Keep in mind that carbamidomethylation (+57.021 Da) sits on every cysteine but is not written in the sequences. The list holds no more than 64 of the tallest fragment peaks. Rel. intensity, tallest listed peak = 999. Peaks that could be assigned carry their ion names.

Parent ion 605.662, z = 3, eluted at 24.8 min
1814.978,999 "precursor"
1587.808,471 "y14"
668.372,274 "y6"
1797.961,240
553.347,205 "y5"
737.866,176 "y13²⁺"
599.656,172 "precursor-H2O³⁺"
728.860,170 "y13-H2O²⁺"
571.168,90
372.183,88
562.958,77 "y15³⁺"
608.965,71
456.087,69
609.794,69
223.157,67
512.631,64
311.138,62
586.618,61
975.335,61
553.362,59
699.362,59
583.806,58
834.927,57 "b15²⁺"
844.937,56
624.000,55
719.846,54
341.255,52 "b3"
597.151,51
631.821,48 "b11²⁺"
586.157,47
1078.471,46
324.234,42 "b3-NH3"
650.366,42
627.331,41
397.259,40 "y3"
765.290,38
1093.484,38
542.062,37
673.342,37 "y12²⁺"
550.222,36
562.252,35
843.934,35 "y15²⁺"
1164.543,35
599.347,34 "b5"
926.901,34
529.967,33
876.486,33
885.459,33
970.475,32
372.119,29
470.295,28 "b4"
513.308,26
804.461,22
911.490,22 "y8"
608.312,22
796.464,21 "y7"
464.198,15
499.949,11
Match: KVIEEGFTDKN[+0.9840]GVLHK - 99%
Modified residues: deamidation on N11
Share of listed intensity explained: 59%
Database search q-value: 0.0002
From protein: K(+)-insensitive pyrophosphate-energized proton pump (hppA, Q9A8J0)
Protein's organism: Caulobacter vibrioides
Neutral mass: 1813.964 Da
Residues the ladder does not order: G6-T8, G12-V13, L14-H15

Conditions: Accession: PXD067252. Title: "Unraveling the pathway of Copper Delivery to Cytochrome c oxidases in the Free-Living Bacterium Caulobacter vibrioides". Source species: Caulobacter vibrioides NA1000. Conditions of this sample: strain: NA1000; material: whole cells. The proteins underwent trypsin digestion. Instrument = timsTOF Pro.